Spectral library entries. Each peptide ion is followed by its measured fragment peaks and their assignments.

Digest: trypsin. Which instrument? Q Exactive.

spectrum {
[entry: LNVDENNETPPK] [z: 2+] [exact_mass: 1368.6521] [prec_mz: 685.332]
101.0711 Th, 21
102.0552 Th, 4 "imm E"
129.1025 Th, 23 "y(1)-H2O"
130.0860 Th, 5 "y(1)-NH3"
136.0755 Th, 28
141.1020 Th, 5
147.1124 Th, 20 "y(1)"
165.1020 Th, 4
173.0918 Th, 4
175.1183 Th, 6
183.1125 Th, 25
186.1239 Th, 10 "int(NV-CO)"
200.1387 Th, 5 "a(2)"
207.1123 Th, 11
210.0254 Th, 5
211.1073 Th, 16 "b(2)-NH3"
214.1190 Th, 4 "int(NV)"
228.1337 Th, 74 "b(2)"
235.1069 Th, 4
244.1668 Th, 22 "y(2)"
260.1970 Th, 6
282.1805 Th, 6
341.1764 Th, 5
341.2177 Th, 100 "y(3)"
417.1204 Th, 4
442.2660 Th, 11 "y(4)"
558.7418 Th, 4
928.4393 Th, 6 "y(8)"
1005.4204 Th, 4
1043.4528 Th, 18 "y(9)"
1142.5232 Th, 6 "y(10)"
}
Conf.: almost certain

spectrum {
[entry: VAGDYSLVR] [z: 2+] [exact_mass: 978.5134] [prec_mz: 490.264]
70.0658 Th, 54
72.0814 Th, 65 "imm V"
72.0855 Th, 2
74.0606 Th, 5
84.0449 Th, 4
84.0811 Th, 8
86.0917 Th, 2
86.0969 Th, 57 "imm L/I"
102.0552 Th, 4
110.0714 Th, 11
115.0866 Th, 4
120.0810 Th, 8
129.1024 Th, 12
130.0861 Th, 5
136.0755 Th, 13 "imm Y"
141.1020 Th, 16
143.1177 Th, 100 "a(2)"
147.1125 Th, 6
159.0915 Th, 4
169.0970 Th, 11
171.1124 Th, 31 "b(2)"
173.1283 Th, 12 "int(SL-CO)"
175.1186 Th, 20 "y(1)"
180.1014 Th, 5
185.1644 Th, 4
201.1224 Th, 2 "int(SL)"
228.1340 Th, 17 "b(3)"
235.1069 Th, 2
313.2219 Th, 3
321.1536 Th, 3
338.1804 Th, 3
376.1542 Th, 2
409.2182 Th, 10
440.2367 Th, 6
538.2635 Th, 8
639.3080 Th, 24
646.3615 Th, 3
752.3876 Th, 2 "y(6)"
809.4143 Th, 43 "y(7)"
880.4556 Th, 5 "y(8)"
}
Conf.: almost certain

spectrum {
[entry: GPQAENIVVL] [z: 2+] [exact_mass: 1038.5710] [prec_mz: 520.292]
72.0812 Th, 75 "imm V"
74.0604 Th, 4
84.0448 Th, 6 "imm E-H2O"
84.0810 Th, 17
86.0967 Th, 100 "imm L/I"
101.0710 Th, 8 "imm Q"
102.0550 Th, 5 "imm E"
110.0712 Th, 5
115.0865 Th, 4
120.0806 Th, 23
127.0861 Th, 3 "a(2)"
129.1020 Th, 17
130.0858 Th, 6
132.1016 Th, 11 "y(1)"
136.0752 Th, 11
143.1174 Th, 4
147.1123 Th, 7
155.0810 Th, 3 "b(2)"
157.1330 Th, 3
158.0917 Th, 3
159.0913 Th, 5
169.1328 Th, 13
173.1277 Th, 3
175.1185 Th, 10
197.1278 Th, 7
199.1795 Th, 3
201.1229 Th, 3
217.1344 Th, 3
226.1178 Th, 4 "int(PQ)"
231.1696 Th, 10 "y(2)"
242.1487 Th, 3
371.2393 Th, 3
398.2511 Th, 3
518.3063 Th, 7
597.2592 Th, 4 "b(6)"
617.3709 Th, 3
693.3236 Th, 7 "b(7)-NH3"
710.3448 Th, 4 "b(7)"
714.4290 Th, 6
729.3688 Th, 4
}
Conf.: almost certain